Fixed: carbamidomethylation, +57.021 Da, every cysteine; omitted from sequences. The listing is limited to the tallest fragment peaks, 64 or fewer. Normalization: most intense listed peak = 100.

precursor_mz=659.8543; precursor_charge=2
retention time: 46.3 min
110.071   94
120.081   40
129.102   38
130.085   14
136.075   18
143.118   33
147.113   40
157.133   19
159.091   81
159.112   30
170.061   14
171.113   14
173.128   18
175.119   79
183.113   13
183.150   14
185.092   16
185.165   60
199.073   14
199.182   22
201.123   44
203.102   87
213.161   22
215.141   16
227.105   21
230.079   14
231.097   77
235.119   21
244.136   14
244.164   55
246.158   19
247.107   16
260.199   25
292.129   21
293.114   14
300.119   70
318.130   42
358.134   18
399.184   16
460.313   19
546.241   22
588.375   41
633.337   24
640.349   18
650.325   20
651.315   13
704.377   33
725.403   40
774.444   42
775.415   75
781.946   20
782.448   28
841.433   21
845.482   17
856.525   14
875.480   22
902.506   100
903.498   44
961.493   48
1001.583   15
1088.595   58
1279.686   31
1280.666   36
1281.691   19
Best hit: TESVGAWGASILK (prob. 0.99)
PTMs: none
Chemical formula: C59H95N15O19
Explained intensity: 37%
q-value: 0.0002
Protein's organism: Bos taurus
Neutral mass: 1317.694 Da
Order taken from the database: T1-E2, G8-A9, S10-I11
Marked peaks: 147.113: y1+ | 260.199: y2+ | 460.313: y4+ | 588.375: y6+ | 774.444: y7+ | 845.482: y8+ | 902.506: y9+ | 1001.583: y10+ | 1088.595: y11+ | 231.097: b2+ | 318.130: b3+ | 129.102: y1-H2O+ | 130.085: y1-NH3+ | 300.119: b3-H2O+ | 399.184: b4-H2O+ | 203.102: a2+ | 159.091: immonium W

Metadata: The sample originates from Bos taurus. The sample: strain: Holstein; material: rumen epithelium. Enzymatic digestion was performed using trypsin. MS/MS on Q Exactive HF, fragmentation by HCD.